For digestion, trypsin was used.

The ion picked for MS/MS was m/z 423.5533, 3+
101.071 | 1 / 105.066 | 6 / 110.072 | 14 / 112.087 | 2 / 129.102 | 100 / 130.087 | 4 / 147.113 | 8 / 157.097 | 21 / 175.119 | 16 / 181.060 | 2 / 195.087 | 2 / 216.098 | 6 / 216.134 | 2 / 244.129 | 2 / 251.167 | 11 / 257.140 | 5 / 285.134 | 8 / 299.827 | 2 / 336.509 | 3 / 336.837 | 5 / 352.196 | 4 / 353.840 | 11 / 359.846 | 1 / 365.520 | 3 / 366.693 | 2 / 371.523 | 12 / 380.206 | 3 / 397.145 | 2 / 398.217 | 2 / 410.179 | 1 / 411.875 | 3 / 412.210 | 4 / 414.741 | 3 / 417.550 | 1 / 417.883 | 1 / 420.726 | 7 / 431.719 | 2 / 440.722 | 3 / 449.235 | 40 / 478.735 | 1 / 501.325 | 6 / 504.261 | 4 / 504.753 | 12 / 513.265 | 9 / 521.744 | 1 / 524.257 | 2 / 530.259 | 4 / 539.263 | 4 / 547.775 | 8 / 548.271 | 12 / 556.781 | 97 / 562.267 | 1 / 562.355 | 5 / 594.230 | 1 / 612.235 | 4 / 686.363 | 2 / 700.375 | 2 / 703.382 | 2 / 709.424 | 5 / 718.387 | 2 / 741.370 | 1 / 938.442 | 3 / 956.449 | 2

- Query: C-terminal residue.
  Arginine (R).

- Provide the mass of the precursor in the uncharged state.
  It is 1267.638 Da, since (m/z − 1.00728) × 3 gives that value.

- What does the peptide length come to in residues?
  Its length is 12 residues.

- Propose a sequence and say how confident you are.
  {"GVSQGHSDAVRR": "high, 99%"}

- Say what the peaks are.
  101.071: imm Q, 110.072: imm H, 112.087: imm R-17, 129.102: a2, 157.097: b2, 175.119: y1, 195.087: int GH, 216.098: int SQ, 216.134: a3, 244.129: b3, 251.167: y4(2+), 352.196: y6(2+), 371.523: y10(3+), 397.145: int GHSD, 410.179: int SQGH, 412.210: y7-17(2+), 417.550: prec-18(3+), 417.883: prec-18(3+) iso1, 420.726: y7(2+), 440.722: y8-17(2+), 449.235: y8(2+), 501.325: y4, 504.261: y9-18(2+), 504.753: y9-17(2+), 513.265: y9(2+), 539.263: b11-17(2+), 547.775: b11(2+), 548.271: y10-17(2+), 556.781: y10(2+), 686.363: y6-17, 703.382: y6